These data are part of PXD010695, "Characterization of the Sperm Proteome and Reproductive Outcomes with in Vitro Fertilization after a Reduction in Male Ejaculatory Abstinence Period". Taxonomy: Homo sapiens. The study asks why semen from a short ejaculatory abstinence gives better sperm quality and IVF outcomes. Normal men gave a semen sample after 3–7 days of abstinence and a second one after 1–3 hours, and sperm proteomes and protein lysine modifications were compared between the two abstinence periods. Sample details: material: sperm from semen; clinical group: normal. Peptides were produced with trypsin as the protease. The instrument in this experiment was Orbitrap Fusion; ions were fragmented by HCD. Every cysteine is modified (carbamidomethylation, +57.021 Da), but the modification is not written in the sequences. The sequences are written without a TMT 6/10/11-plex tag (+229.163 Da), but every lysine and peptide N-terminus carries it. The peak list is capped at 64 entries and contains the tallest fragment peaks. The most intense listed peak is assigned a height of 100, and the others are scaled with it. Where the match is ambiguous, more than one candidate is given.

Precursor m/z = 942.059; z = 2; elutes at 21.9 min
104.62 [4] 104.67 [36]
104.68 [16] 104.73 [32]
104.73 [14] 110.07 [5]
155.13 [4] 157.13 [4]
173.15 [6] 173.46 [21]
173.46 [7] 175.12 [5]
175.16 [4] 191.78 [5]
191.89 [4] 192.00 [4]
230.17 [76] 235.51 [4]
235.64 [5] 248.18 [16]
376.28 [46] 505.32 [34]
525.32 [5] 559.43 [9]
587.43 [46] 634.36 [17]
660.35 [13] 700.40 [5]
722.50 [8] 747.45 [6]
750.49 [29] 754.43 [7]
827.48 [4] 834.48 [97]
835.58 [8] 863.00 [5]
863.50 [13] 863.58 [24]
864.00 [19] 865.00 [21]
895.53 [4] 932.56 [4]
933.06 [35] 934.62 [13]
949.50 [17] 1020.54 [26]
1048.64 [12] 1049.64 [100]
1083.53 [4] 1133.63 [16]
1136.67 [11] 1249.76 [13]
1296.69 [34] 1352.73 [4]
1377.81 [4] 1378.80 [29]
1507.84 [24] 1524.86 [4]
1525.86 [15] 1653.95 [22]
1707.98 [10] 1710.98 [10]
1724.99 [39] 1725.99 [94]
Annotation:
y1 +K 376.28
y2 +E 505.32
y3 +E 634.36
y4 +L 747.45
y5 +S 834.48
y6 +D 949.50
y7 +A 1020.54
y8 +I 1133.63
y9 +Y 1296.69
b1 +K 587.43
b2 +Y 750.49
b3 +I 863.58
b4 +A 934.62
b5 +D 1049.64
b5++ 525.32
b6 +S 1136.67
b7 +L 1249.76
b8 +E 1378.80
b9 +E 1507.84
b9++ 754.43
a1 559.43
a2 722.50
a3 835.58
prec-H2O++ 933.06
intact tag 230.17
Candidate sequences: {"KYIADSLEEK": "99%"}
Calculated monoisotopic mass: 1882.1020 Da; Explained intensity: 59%; Bonds covered: 9 of 9; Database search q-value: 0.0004